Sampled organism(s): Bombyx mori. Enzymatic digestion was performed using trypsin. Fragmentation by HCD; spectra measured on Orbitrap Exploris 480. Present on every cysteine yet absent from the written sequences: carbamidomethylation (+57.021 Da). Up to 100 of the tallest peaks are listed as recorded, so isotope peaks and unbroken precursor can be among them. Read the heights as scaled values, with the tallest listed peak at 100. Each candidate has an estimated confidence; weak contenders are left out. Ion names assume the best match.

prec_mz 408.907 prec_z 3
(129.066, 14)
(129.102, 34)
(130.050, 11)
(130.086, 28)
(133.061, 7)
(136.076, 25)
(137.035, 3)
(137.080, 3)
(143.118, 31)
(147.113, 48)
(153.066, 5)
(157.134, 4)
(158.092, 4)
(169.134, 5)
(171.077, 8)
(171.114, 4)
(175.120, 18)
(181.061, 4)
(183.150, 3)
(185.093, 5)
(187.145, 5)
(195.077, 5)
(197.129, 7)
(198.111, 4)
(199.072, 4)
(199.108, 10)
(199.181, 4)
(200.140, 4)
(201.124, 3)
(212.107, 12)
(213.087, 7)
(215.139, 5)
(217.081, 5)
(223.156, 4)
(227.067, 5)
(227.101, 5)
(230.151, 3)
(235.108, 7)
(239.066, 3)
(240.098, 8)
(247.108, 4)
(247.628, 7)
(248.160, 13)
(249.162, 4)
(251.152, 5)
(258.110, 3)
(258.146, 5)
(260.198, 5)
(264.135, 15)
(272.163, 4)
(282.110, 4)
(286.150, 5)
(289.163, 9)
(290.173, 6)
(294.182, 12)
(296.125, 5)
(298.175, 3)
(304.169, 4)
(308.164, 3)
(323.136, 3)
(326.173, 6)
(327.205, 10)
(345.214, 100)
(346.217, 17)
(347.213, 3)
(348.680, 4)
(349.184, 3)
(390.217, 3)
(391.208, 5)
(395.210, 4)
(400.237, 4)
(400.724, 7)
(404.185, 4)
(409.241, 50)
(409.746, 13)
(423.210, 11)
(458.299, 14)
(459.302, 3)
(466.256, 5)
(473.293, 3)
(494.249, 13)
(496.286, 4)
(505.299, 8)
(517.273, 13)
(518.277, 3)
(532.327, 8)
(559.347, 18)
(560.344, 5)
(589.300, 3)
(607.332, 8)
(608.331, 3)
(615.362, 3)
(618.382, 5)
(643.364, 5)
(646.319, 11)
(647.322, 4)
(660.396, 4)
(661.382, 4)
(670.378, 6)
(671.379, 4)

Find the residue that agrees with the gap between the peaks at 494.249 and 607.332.
A residue mass of 113.084, that of leucine or isoleucine (L/I), matches the observed gap of 113.083.

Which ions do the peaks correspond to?
147.113 is y1 +K | 260.198 is y2 +I | 505.299 is y5 +SGT | 618.382 is y6 +I | 286.150 is b2 +RE | 423.210 is b3 +H | 212.107 is b3++ | 494.249 is b4 +A | 247.628 is b4++ | 607.332 is b5 +L | 304.169 is b5++ | 129.102 is y1-H2O | 130.086 is y1-NH3 | 201.124 is y4-NH3++ | 395.210 is a3 | 608.331 is b5 isotope

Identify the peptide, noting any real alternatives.
REHALISGTIK
Confidence in the match: 99%
Competing matches: n/a